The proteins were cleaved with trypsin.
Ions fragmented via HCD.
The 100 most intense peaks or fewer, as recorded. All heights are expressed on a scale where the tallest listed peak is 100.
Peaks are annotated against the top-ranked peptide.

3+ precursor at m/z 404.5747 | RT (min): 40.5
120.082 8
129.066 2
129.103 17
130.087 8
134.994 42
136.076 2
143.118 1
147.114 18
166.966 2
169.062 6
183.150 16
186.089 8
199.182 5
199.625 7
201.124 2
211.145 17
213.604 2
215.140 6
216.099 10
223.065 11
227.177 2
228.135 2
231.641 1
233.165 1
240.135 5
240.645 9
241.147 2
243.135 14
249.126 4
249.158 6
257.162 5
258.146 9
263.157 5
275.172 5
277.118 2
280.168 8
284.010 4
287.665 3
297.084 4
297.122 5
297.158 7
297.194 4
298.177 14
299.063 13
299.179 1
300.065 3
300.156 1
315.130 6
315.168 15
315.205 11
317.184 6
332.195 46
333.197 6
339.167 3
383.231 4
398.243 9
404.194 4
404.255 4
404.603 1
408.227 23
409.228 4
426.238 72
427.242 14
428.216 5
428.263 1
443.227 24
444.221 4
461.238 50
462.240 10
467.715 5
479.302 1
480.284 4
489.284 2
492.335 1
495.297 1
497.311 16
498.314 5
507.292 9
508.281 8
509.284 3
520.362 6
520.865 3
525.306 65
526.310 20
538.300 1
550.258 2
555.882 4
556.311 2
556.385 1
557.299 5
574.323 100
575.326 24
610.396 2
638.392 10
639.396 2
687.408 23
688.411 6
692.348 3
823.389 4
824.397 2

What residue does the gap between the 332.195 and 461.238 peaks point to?
A difference of 129.043 is observed; it matches glutamate (E), residue mass 129.043.

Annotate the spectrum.
147.114 (y1); 275.172 (y2); 332.195 (y3); 461.238 (y4); 574.323 (y5); 287.665 (y5²⁺); 687.408 (y6); 211.145 (b2); 298.177 (b3); 426.238 (b4); 525.306 (b5); 638.392 (b6); 129.103 (y1-H2O); 130.087 (y1-NH3); 257.162 (y2-H2O); 258.146 (y2-NH3); 315.168 (y3-NH3); 443.227 (y4-H2O); 556.311 (y5-H2O); 557.299 (y5-NH3); 280.168 (b3-H2O); 408.227 (b4-H2O); 507.292 (b5-H2O); 508.281 (b5-NH3); 183.150 (a2); 398.243 (a4); 497.311 (a5); 610.396 (a6); 186.089 (int(GQ)); 199.182 (int(LL-CO)); 201.124 (int(LS)); 215.140 (int(LE-CO)); 216.099 (int(SQ)); 227.177 (int(LL)); 228.135 (int(QV)); 243.135 (int(LE)); 297.122 (int(EGQ-H2O)); 300.156 (int(LEG)); 315.130 (int(EGQ)); 428.216 (int(LEGQ)); 299.179 (b3+i); 333.197 (y3+i); 409.228 (b4-H2O+i); 427.242 (b4+i); 462.240 (y4+i); 498.314 (a5+i); 509.284 (b5-NH3+i); 526.310 (b5+i); 575.326 (y5+i); 639.396 (b6+i); 688.411 (y6+i)

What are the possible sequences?
PLSQVLLEGQK [99%]

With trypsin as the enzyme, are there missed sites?
No missed sites.